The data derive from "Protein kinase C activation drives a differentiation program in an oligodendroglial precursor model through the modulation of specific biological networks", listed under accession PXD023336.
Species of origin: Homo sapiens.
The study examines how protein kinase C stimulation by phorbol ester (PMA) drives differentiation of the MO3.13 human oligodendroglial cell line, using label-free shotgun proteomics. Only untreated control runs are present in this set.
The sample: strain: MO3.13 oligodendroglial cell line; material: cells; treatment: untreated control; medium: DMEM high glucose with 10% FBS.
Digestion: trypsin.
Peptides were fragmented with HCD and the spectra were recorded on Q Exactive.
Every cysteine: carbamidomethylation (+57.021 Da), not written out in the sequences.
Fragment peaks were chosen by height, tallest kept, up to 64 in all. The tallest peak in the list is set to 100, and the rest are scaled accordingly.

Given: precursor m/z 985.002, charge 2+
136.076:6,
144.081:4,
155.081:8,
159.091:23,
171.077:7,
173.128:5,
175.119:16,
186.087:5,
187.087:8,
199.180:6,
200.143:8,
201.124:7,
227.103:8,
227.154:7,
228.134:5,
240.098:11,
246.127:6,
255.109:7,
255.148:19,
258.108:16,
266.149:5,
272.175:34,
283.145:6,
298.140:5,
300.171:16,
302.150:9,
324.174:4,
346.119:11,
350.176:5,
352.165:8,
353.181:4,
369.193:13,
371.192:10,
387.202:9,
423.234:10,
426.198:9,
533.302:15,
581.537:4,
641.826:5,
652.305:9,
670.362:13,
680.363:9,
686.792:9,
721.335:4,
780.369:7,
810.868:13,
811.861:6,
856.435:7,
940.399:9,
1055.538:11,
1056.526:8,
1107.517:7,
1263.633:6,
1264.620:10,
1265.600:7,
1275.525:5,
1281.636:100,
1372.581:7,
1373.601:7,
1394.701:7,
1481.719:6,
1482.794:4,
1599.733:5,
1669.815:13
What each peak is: 1281.636 y11; 272.175 a2; 159.091 imm W; 175.119 y1; 300.171 b2; 533.302 y5; 369.193 b3-H2O; 670.362 y6; 1669.815 y15; 1055.538 y9; 1264.620 y11-NH3; 426.198 internal PEAQ; 387.202 b3; 227.103 internal PE; 1394.701 y12; 856.435 y7; 201.124 internal LS; 1263.633 y11-H2O; 298.140 internal PEA; 173.128 internal LS-CO
Leading candidate: WLSTSIPEAQWHSSLAR (99%)
Modified residues: none
Formula: C89H133N25O26
Theoretical neutral mass: 1967.9854 Da
Explained intensity: 50%
Backbone bonds with an ion: 9 of 16
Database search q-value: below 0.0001
Source protein: Fatty acid synthase (FASN, P49327)
Residues: 712-728
Order not fixed by the main ion series: W1-L2, T4-S5, P7-E8, A9-Q10, S13-A16